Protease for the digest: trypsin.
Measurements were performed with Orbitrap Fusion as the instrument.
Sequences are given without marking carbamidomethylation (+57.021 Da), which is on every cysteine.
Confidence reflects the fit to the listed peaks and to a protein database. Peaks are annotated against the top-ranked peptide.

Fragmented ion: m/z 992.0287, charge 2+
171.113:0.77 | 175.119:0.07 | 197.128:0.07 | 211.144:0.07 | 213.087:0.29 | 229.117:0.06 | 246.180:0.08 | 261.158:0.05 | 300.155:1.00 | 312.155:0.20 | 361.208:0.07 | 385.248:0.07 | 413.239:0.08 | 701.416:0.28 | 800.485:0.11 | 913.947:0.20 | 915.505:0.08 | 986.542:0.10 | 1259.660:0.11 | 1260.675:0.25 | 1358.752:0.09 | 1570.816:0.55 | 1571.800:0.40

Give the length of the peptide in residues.
19 amino acid residues.

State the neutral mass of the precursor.
1982.043 Da, which is the difference m/z − 1.00728 multiplied by 2.

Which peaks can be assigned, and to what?
246.180,y2
361.208,y3
701.416,y7
800.485,y8
915.505,y9
986.542,y10
1259.660,y12
1570.816,y15
171.113,b2
300.155,b3
413.239,b4
211.144,IP internal
213.087,PD internal
229.117,VE internal
312.155,PDV internal

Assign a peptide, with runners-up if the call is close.
AVEIPDVSWADVGGLLDVK
Probability: 99%
Other candidates: nothing close

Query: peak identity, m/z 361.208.
That's y3 at m/z 361.208, in other words the last 3 residues (DVK), charge 1+.

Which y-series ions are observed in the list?
y2, y3, y7, y8, y9, y10, y12 and y15.